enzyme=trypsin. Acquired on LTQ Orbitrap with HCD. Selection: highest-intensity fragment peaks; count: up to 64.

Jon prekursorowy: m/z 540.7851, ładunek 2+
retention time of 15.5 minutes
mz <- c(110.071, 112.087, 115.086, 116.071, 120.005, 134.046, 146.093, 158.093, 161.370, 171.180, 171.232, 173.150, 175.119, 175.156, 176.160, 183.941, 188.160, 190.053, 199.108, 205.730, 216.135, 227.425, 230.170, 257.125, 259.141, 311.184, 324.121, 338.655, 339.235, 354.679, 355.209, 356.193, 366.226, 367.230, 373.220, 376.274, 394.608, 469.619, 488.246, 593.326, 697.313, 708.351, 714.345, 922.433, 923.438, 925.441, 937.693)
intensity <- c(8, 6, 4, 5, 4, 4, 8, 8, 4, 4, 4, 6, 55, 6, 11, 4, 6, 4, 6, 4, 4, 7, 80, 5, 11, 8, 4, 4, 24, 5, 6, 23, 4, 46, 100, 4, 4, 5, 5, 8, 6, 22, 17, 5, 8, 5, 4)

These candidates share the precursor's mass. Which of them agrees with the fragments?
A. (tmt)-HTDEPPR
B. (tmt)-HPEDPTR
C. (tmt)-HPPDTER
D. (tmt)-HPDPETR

Which one? B, (tmt)-HPEDPTR. Matches among the b and y ions: 3 for A, 8 for B, 3 for C and 3 for D.

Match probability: 90%
Fragment annotation: 175.119 is y1; 373.220 is y3; 488.246 is y4; 714.345 is y6; 367.230 is b1; 593.326 is b3; 708.351 is b4; 354.679 is b4^2+; 158.093 is y1-NH3; 259.141 is y2-NH3; 355.209 is y3-H2O; 356.193 is y3-NH3; 697.313 is y6-NH3; 339.235 is a1; 199.108 is int PT; 110.071 is imm(H); 112.087 is imm(R-NH3); 230.170 is whole tag